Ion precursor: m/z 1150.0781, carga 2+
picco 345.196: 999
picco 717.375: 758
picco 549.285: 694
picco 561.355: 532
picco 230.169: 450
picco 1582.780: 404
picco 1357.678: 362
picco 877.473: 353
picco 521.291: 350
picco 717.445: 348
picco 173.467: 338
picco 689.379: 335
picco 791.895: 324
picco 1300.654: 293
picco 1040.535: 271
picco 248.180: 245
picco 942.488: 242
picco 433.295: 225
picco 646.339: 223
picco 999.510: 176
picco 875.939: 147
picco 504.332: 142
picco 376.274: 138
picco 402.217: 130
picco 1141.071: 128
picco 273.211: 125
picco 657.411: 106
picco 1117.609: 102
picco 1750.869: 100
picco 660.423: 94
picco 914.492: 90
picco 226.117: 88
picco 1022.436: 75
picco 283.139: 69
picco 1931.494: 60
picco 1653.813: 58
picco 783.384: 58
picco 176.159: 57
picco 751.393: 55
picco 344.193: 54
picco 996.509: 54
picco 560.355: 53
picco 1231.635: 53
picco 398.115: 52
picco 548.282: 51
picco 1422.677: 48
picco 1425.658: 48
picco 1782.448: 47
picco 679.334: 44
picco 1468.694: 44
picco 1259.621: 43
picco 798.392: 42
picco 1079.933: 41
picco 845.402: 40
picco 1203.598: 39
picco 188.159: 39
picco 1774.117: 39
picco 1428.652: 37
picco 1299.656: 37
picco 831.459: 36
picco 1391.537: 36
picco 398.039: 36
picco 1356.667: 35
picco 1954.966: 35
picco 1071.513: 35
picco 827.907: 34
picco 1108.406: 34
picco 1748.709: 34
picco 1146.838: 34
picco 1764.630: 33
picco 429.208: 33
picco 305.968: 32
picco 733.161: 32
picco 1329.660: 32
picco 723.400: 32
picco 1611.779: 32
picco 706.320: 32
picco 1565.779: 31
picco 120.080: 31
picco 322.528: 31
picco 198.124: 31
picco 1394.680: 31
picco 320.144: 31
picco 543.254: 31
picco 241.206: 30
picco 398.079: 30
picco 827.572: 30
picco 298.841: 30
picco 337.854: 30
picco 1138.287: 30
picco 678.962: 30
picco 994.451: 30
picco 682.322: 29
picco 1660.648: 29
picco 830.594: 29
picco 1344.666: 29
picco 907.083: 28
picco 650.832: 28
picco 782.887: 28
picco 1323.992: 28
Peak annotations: 376.27 = y1 +K(+229.16); 433.30 = y2 +G; 504.33 = y3 +A; 561.36 = y4 +G; 660.42 = y5 +V; 717.45 = y6 +G; 877.47 = y7 +C(+57.02); 1040.54 = y8 +Y; 1203.60 = y9 +Y; 1300.65 = y10 +P; 650.83 = y10++; 1357.68 = y11 +G; 679.33 = y11++; 1582.78 = y13 +PQ; 791.90 = y13++; 1653.81 = y14 +A; 1750.87 = y15 +P; 875.94 = y15++; 1954.97 = y17 +GF; 345.20 = b1 +(+229.16)-N(+0.98); 402.22 = b2 +G; 549.29 = b3 +F; 646.34 = b4 +P; 717.38 = b5 +A; 942.49 = b7 +PQ; 999.51 = b8 +G; 1259.62 = b10 +PY; 1422.68 = b11 +Y; 1468.69 = y12-NH3; 783.38 = y13-NH3++; 521.29 = a3; 689.38 = a5; 914.49 = a7; 1141.07 = parent-H2O++; 198.12 = int(PQ-CO); 226.12 = int(PQ); 283.14 = int(PQG); 543.25 = int(PQGPY); 548.28 = int(PAPQGP); 706.32 = int(PQGPYY); 120.08 = immonium F; 230.17 = tag ion
Assignment: (+229.16)-N(+0.98)GFPAPQGPYYC(+57.02)GVGAGK(+229.16)
Posterior probability: 0.99
Modified residues: a TMT 6/10/11-plex tag on the N-terminus, deamidation on N1, carbamidomethylation on C12 and a TMT 6/10/11-plex tag on K18
Intensity explained: 76%
Protein's organism: Chaetomium thermophilum
Neutral mass: 2298.142 Da
Residues the ladder does not order: P6-Q7

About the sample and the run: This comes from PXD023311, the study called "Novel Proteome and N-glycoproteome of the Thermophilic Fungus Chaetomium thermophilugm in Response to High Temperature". The origin of the sample is Thermochaetoides thermophila. The sample: strain: CGMCC 3.17990; material: mycelium; medium: CCM medium; time: 3 days growth; temperature: 30, 50 and 55 °C mixed in one TMT set; fraction: 9. Protease used: trypsin. Instrument: Q Exactive Plus, HCD.